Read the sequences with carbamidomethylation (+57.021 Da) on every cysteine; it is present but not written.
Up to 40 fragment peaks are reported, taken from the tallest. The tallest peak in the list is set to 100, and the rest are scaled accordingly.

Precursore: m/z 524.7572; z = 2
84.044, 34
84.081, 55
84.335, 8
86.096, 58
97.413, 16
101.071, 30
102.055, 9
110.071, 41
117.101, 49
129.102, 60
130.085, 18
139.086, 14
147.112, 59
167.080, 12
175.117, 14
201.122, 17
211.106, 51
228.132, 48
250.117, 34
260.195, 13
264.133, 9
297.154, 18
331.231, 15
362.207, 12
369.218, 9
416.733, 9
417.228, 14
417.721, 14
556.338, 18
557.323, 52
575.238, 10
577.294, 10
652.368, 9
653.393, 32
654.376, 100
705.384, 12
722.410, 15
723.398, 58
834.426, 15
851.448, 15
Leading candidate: VQS[+79.9663]PPQ[+0.9840]ALK (0.99)
Modified residues: phosphorylation on S3 and deamidation on Q6 | Chemical formula: C43H74N11O17P | Calculated monoisotopic mass: 1047.5002 Da | Mass error: -0.3 ppm | Species: Xenopus tropicalis
Identified fragments: imm(Q-NH3) (84.04); imm(K-NH3) (84.08); imm(L/I) (86.10); imm(Q) (101.07); y1-H2O (129.10); y1-NH3 (130.09); y1 (147.11); b2-NH3 (211.11); b2 (228.13); y2 (260.20); b3-H3PO4 (297.15); y3 (331.23); y5 (557.32); y6 (654.38); y7-H3PO4 (723.40); y8-H3PO4 (851.45)

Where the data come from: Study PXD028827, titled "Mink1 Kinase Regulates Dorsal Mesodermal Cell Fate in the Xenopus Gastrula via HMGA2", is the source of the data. The biological material was derived from Xenopus tropicalis. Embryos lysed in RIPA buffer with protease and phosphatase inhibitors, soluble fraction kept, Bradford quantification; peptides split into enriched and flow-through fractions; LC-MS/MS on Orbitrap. Sample conditions: material: whole embryo lysate, soluble fraction; genotype: wild type; treatment: uninjected control; time: stage 12. Spectra from LTQ Orbitrap Elite.